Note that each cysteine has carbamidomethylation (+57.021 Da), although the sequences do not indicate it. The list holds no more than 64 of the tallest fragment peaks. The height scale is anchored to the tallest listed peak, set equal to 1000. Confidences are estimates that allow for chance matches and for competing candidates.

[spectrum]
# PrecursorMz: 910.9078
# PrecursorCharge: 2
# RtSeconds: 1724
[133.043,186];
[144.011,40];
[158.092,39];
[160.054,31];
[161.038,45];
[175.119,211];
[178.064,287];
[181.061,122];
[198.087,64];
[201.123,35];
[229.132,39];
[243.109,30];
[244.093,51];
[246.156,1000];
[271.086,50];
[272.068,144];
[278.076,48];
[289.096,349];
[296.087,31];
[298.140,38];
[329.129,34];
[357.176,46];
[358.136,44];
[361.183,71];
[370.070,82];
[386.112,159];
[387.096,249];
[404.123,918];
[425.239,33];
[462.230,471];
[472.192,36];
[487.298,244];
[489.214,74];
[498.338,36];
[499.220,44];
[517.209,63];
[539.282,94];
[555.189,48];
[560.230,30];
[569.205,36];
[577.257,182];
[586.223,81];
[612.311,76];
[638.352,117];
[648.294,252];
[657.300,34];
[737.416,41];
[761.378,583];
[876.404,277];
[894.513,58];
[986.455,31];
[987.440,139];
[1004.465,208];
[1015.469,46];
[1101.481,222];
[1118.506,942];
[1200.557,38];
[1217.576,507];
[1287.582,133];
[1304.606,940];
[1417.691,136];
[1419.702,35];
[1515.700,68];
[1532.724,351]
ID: CQDLSVNQDLADTDAR
Est. probability: 0.99
Lower-ranked matches: nothing close
PTMs: only the fixed ones | Molecular formula: C71H117N23O31S | Calculated mass: 1819.8007 Da | Explained intensity: 84% | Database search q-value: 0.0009 | Protein: Annexin A1 (Anxa1, P10107) | Species: Mus musculus | Precursor neutral mass: 1819.801 Da | Residues whose order the peaks leave open: C1-Q2
Peaks accounted for: 133.04: a1, 158.09: y1-NH3, 175.12: y1, 201.12: LS internal, 229.13: y2-NH3, 243.11: NQ internal, 244.09: QD internal, 246.16: y2, 271.09: b2-H2O, 272.07: b2-NH3, 289.10: b2, 357.18: QDL internal, 358.14: NQD internal, 361.18: y3, 386.11: b3-H2O, 387.10: b3-NH3, 404.12: b3, 462.23: y4, 489.21: a4, 517.21: b4, 560.23: y5-NH3, 577.26: y5, 586.22: b5-H2O, 648.29: y6, 761.38: y7, 876.40: y8, 986.46: y9-H2O, 987.44: y9-NH3, 1004.47: y9, 1101.48: y10-NH3, 1118.51: y10, 1200.56: y11-NH3, 1217.58: y11, 1287.58: y12-NH3, 1304.61: y12, 1417.69: y13, 1515.70: y14-NH3, 1532.72: y14

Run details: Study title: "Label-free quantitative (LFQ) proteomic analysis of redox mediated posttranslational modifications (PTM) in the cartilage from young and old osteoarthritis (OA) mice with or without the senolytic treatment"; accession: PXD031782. Organism(s): Mus musculus. Sample details: strain: C57BL/6; material: knee joint cartilage; health: osteoarthritis (anterior cruciate ligament transection). Protease for the digest: trypsin. Instrument of acquisition: Q Exactive HF.